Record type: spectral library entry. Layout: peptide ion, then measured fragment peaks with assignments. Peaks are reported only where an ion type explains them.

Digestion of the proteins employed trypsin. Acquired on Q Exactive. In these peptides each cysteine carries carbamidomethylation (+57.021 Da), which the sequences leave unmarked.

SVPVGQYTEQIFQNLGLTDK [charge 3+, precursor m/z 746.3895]
101.070 | 20 Q immonium
120.081 | 100 F immonium
129.103 | 11 y1-H2O
130.086 | 5 y1-NH3
136.076 | 17 Y immonium
143.118 | 4 internal LG-CO
147.113 | 22 y1
159.113 | 96 a2
169.134 | 36 internal VP-CO
171.112 | 3 internal LG
186.088 | 8 internal GQ
187.108 | 17 b2
197.129 | 34 internal VP
215.139 | 4 internal LT
228.134 | 6 internal NL
240.098 | 5 internal EQ-H2O
243.109 | 4 internal QN
254.149 | 7 internal PVG
258.107 | 4 internal EQ
262.139 | 24 y2
276.135 | 10 internal FQ
285.156 | 12 internal VGQ
359.155 | 4 internal TEQ
363.188 | 32 y3
382.209 | 31 internal PVGQ
390.178 | 4 internal FQN
435.742 | 4 y8-H2O++
476.271 | 5 y4
517.276 | 9 internal QIFQ
533.292 | 42 y5
545.272 | 19 internal PVGQY
646.379 | 6 y6
760.423 | 36 y7
871.453 | 27 y8-NH3
888.475 | 14 y8
1035.552 | 55 y9
Conf.: 99%

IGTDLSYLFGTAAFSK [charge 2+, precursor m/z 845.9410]
120.081 | 100 F immonium
129.103 | 32 y1-H2O
130.087 | 15 y1-NH3
136.076 | 48 Y immonium
143.118 | 8 a2
147.113 | 43 y1
171.113 | 41 b2
183.113 | 8 internal LS-H2O
201.124 | 10 internal LS
229.117 | 14 internal DL
234.145 | 20 y2
254.150 | 8 b3-H2O
272.163 | 8 b3
274.104 | 24 internal GTD
306.146 | 8 internal FGT
369.178 | 10 b4-H2O
381.212 | 8 y3
387.188 | 17 b4
452.252 | 22 y4
624.335 | 13 y6
681.354 | 12 y7
941.496 | 19 y9
Conf.: 99%

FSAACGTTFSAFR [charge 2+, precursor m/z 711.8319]
112.087 | 3 R-NH3 immonium
115.087 | 7 internal AA-CO
120.081 | 85 F immonium
143.082 | 6 internal AA
158.093 | 6 y1-NH3
159.077 | 8 internal SA
175.120 | 43 y1
207.112 | 12 a2
217.098 | 42 b2-H2O
231.115 | 3 internal TF-H2O
232.075 | 4 internal AC
235.105 | 9 b2
249.124 | 3 internal TF
288.135 | 31 b3-H2O
306.146 | 10 b3
322.188 | 3 y2
393.223 | 3 y3
480.257 | 9 y4
627.321 | 8 y5
728.375 | 14 y6
829.413 | 10 y7
868.436 | 2 y8-H2O
886.445 | 43 y8
1028.444 | 4 y9-H2O
1029.431 | 9 y9-NH3
1046.458 | 100 y9
1117.519 | 19 y10
1188.546 | 15 y11
1257.583 | 5 y12-H2O
1258.562 | 3 y12-NH3
1275.563 | 3 y12
Conf.: 99%